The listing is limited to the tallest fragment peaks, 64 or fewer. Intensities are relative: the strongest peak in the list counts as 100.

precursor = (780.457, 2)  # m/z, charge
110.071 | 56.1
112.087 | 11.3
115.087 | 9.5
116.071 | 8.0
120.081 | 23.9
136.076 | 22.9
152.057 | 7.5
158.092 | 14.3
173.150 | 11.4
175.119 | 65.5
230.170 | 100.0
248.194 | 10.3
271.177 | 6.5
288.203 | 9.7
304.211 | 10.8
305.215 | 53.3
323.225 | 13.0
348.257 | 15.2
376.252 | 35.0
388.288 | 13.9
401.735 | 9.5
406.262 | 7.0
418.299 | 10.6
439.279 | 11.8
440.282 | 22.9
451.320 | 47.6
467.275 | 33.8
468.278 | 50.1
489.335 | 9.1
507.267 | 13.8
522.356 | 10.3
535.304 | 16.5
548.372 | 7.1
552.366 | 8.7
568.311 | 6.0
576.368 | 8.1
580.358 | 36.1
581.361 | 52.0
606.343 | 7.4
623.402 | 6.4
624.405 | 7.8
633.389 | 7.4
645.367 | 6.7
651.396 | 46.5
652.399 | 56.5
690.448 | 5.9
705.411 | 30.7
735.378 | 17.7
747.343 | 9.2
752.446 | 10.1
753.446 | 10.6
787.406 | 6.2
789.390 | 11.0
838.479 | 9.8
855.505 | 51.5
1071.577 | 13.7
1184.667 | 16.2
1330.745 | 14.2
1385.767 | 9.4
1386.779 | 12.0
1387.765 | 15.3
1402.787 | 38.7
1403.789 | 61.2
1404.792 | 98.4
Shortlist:
1. (tmtpro)-ALSEPLSAAQLR (confidence 0.99)
Mods: a TMTpro tag on the N-terminus
Calculated mass: 1558.9003 Da
Intensity explained: 26%
Cleavages seen: 7 of 11
Taxon: Homo sapiens
Observed mass: 1558.899 Da
Order not shown by the fragments: P5-L6, S7-Q10
Interpreted peaks: 112.087 [immonium R-NH3]; 158.092 [y1-NH3]; 175.119 [y1]; 271.177 [y2-NH3]; 288.203 [y2]; 305.215 [whole tag]; 348.257 [a1]; 376.252 [b1]; 489.335 [b2]; 548.372 [a3]; 568.311 [internal PLSAAQ]; 576.368 [b3]; 645.367 [y6]; 705.411 [b4]; 838.479 [y8-NH3]; 855.505 [y8]; 1071.577 [y10]; 1184.667 [y11]

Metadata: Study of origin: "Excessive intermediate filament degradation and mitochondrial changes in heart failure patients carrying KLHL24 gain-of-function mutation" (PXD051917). Species sampled: Homo sapiens. The proteins were cleaved with trypsin. Tandem mass spectra were obtained on Orbitrap Exploris 480 by means of HCD fragmentation.